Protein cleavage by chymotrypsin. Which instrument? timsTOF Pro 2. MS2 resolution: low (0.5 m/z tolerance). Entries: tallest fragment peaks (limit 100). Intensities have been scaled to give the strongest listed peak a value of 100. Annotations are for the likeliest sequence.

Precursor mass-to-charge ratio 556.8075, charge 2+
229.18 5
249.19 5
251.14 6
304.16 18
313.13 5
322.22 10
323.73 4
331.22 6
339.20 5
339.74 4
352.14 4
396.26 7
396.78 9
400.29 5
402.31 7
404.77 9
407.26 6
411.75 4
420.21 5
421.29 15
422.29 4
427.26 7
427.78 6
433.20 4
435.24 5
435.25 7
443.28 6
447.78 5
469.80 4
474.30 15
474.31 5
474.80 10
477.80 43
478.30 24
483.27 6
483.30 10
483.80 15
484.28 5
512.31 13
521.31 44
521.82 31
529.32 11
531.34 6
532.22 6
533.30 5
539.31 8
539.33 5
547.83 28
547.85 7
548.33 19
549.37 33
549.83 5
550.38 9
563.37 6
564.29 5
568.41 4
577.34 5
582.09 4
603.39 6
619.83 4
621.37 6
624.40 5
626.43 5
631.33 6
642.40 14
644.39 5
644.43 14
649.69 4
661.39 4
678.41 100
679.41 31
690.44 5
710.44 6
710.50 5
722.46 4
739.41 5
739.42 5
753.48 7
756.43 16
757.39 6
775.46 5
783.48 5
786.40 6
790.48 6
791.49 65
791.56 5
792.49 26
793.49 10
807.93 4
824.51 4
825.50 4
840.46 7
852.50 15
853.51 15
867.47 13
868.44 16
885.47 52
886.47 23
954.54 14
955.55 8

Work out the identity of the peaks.
y3 = 421.29, y4 = 549.37, y5 = 678.41, y6 = 791.49, y7 = 954.54, y7++ = 477.80, y8++ = 521.31, b4 = 435.25, b8++ = 474.30, y5-NH3 = 661.39, b3-H2O or y2-H2O = 304.16, y2 or b3 = 322.22, prec-H2O++ = 547.83, y3 isotope = 422.29, y5 isotope = 679.41, y7 isotope = 955.55

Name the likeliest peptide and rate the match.
ASYIEKVRF
Confidence: 0.99

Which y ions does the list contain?
y3, y4, y5, y6, y7 and y8.

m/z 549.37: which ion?
m/z 549.37 represents y4, namely the last 4 residues (KVRF), charge 1+.